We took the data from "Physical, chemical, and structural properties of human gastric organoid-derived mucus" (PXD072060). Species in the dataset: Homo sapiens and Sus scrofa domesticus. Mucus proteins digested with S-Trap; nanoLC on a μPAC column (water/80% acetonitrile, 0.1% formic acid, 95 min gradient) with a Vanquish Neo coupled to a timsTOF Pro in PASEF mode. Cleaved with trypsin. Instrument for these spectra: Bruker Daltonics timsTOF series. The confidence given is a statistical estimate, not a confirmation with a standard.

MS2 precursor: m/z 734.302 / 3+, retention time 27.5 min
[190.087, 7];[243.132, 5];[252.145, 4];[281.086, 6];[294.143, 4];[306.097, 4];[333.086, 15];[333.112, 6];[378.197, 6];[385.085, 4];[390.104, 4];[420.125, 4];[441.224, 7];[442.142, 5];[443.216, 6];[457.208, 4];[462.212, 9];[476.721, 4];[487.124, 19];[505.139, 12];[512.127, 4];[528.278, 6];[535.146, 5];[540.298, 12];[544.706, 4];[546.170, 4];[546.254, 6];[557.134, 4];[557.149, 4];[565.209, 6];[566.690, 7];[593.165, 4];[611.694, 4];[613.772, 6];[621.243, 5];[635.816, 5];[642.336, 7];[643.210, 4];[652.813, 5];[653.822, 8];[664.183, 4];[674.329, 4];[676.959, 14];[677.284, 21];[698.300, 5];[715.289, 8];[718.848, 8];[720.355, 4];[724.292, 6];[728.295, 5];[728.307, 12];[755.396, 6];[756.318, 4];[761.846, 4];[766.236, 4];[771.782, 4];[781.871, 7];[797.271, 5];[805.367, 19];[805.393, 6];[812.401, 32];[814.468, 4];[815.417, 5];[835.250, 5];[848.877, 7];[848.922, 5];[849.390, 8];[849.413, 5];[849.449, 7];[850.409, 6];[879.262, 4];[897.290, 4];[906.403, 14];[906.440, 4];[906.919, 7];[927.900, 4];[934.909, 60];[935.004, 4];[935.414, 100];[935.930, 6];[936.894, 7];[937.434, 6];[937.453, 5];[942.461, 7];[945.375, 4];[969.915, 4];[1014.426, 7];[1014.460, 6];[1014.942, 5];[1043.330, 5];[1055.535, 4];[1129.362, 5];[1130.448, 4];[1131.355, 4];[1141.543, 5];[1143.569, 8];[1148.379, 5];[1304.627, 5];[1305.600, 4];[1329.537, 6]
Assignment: GN(deam)C(cam)GDSSSMYSLEGNTVEHR
Confidence in the match: almost certain
PTMs: deamidation on N2 and carbamidomethylation on C3 | Formula: C86H133N27O37S2 | Calculated mass: 2199.8797 Da | Organism: Homo sapiens | Neutral mass: 2199.884 Da | Residues whose order the peaks leave open: S11-E13, N15-T16, E18-R20
Fragment ions: {"935.414": "y17(2+) isotope", "934.909": "y17(2+)", "812.401": "y7", "805.367": "y14(2+)", "487.124": "b5-H2O", "333.086": "b3", "906.403": "y16(2+)", "505.139": "b5", "540.298": "y4", "462.212": "y8-H2O(2+)", "715.289": "y19(3+)", "441.224": "y3", "848.877": "y15(2+)", "378.197": "y6(2+)", "1014.942": "y18(2+)", "728.295": "prec-H2O(3+)", "652.813": "y11(2+)", "1141.543": "y10", "1129.362": "b11-H2O", "1304.627": "y11", "761.846": "y13(2+)", "879.262": "b9-H2O", "766.236": "b8", "390.104": "b4"}